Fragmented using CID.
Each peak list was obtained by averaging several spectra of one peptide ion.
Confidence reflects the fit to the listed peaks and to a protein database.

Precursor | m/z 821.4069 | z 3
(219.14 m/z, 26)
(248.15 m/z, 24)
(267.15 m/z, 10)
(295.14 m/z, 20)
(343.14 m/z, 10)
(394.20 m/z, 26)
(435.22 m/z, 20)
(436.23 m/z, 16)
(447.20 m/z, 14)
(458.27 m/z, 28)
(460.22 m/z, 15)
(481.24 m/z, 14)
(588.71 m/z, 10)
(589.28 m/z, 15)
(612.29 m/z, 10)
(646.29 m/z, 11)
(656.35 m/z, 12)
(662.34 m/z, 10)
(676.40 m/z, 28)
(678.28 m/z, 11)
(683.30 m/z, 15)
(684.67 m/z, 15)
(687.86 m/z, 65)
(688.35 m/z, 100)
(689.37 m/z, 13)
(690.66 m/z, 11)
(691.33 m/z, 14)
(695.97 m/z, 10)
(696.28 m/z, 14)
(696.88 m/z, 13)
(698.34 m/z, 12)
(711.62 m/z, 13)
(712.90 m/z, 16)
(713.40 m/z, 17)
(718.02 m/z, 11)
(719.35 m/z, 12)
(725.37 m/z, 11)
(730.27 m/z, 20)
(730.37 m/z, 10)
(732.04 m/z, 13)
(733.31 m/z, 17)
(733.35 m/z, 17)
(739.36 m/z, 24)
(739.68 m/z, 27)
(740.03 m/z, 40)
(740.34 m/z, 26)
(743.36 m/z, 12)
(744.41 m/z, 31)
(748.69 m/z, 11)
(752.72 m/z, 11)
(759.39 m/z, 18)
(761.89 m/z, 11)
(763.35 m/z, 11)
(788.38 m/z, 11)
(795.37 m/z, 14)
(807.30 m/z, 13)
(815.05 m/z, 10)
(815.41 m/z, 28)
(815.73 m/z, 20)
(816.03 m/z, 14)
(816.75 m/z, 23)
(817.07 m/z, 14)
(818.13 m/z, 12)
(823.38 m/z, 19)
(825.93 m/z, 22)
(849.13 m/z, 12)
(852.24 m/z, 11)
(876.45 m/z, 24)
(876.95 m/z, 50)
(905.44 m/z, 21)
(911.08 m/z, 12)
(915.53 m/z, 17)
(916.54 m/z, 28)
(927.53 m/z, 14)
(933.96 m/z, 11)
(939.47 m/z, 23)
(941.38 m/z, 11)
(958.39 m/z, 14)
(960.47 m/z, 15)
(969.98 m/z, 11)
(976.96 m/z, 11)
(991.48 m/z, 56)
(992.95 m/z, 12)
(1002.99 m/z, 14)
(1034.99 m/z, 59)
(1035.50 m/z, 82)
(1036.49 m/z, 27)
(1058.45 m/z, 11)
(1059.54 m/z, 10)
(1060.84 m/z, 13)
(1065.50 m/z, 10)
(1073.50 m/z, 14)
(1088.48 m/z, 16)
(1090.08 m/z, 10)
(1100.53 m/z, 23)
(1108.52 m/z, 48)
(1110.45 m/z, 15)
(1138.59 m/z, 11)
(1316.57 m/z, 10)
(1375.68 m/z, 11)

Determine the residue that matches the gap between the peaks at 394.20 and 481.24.
Spacing 87.04 -> serine (S), residue mass 87.03.

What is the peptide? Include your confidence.
VFFSN[Deamidated]DTYLPSQM[Oxidation]PAALKPYR 98%

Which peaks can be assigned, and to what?
y5 = 676.40 | y8 = 915.53 | y8²⁺ = 458.27 | y12²⁺ = 687.86 | y13²⁺ = 744.41 | y14²⁺ = 825.93 | y15²⁺ = 876.45 | y16²⁺ = 933.96 | y17²⁺ = 991.48 | y18²⁺ = 1034.99 | y19²⁺ = 1108.52 | y19³⁺ = 739.36 | y20³⁺ = 788.38 | b3 = 394.20 | b4 = 481.24 | b9 = 1088.48 | y18-CH4SO²⁺ = 1002.99 | a2 = 219.14 | precursor-NH3³⁺ = 815.73 | y12²⁺ 13C = 688.35 | y19³⁺ 13C = 739.68 | y15²⁺ 13C = 876.95 | y18²⁺ 13C = 1035.50